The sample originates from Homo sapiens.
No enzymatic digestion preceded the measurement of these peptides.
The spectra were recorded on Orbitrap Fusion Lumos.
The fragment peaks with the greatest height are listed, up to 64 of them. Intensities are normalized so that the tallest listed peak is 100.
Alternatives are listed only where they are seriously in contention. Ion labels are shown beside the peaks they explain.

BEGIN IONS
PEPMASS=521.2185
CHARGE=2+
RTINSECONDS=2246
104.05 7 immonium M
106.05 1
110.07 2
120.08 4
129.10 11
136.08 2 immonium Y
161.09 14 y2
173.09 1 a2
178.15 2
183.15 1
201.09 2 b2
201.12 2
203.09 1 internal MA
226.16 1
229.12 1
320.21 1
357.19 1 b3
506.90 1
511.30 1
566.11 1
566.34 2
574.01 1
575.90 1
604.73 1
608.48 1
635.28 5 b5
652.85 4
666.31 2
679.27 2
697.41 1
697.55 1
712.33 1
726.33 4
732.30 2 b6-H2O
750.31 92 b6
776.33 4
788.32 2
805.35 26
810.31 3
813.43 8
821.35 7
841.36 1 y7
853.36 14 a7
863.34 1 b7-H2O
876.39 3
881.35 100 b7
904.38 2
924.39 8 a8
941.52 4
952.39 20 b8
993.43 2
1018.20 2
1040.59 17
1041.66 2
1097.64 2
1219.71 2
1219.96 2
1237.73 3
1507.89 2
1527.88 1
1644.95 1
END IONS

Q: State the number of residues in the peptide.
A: Number of residues: 9.

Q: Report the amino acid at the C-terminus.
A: Alanine, A.

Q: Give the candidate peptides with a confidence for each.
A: AERYDDMAA (almost certain)